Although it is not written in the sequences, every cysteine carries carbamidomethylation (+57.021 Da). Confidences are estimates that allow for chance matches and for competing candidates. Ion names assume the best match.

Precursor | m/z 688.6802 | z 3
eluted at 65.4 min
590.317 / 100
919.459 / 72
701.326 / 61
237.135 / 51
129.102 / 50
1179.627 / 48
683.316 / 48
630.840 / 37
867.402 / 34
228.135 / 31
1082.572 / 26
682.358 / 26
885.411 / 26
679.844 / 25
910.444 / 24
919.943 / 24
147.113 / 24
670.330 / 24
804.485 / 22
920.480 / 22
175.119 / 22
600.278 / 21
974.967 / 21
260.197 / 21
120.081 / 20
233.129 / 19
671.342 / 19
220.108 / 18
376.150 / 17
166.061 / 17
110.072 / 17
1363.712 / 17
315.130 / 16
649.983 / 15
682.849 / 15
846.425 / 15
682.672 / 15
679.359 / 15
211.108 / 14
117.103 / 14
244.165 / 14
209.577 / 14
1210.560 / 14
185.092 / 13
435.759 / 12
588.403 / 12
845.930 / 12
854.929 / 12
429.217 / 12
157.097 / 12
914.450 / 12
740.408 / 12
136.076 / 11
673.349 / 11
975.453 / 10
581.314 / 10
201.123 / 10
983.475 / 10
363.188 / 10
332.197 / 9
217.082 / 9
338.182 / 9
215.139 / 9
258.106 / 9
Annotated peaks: {"y1 +K": 147.113, "y2 +I": 260.197, "y5 +SLK": 588.403, "y7 +TD": 804.485, "y9 +YD": 1082.572, "y10 +P": 1179.627, "y10^2": 590.317, "y12 +PS": 1363.712, "y12^2": 682.358, "y16^2": 914.450, "b2 +VH": 237.135, "b3 +T": 338.182, "b5 +DF": 600.278, "b6 +T": 701.326, "b8 +PS": 885.411, "y1-H2O": 129.102, "y10-H2O^2": 581.314, "y12-H2O^2": 673.349, "y15-H2O^2": 854.929, "b6-H2O": 683.316, "b8-H2O": 867.402, "precursor-H2O^3": 682.672, "int. PS-CO": 157.097, "int. PS": 185.092, "int. SL": 201.123, "int. TD": 217.082, "int. PYD": 376.150, "immonium H": 110.072, "immonium F": 120.081, "immonium Y": 136.076}
Candidate peptides: {"VHTDFTPSPYDTDSLKIK": "65%", "VHTDFTPSPYDTDSLKLK": "30%"}
Neutral mass: 2063.019 Da

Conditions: Species of origin: Homo sapiens. Recorded for this sample: material: cultured breast cancer cells. The proteins had been digested by trypsin. Peptide fragmentation: HCD.